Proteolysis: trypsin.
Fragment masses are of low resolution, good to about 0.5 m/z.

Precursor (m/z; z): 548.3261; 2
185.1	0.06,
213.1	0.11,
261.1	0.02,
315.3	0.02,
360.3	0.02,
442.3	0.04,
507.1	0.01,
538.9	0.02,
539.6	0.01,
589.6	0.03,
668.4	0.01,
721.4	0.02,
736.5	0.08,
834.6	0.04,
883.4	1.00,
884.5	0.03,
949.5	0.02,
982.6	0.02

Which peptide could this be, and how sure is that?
{"IVFFDTLLK": "98%"}

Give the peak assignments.
- 185.1: a2+
- 213.1: b2+
- 360.3: b3+
- 442.3: y7++
- 589.6: y5+
- 736.5: y6+
- 883.4: y7+
- 884.5: y7+ iso1
- 949.5: b8+

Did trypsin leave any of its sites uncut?
The peptide contains none.

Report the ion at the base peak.
m/z 883.4 is identified as y7+, representing the last 7 residues (FFDTLLK), charge 1+.

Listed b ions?
b2, b3 and b8.

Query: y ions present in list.
y5, y6 and y7.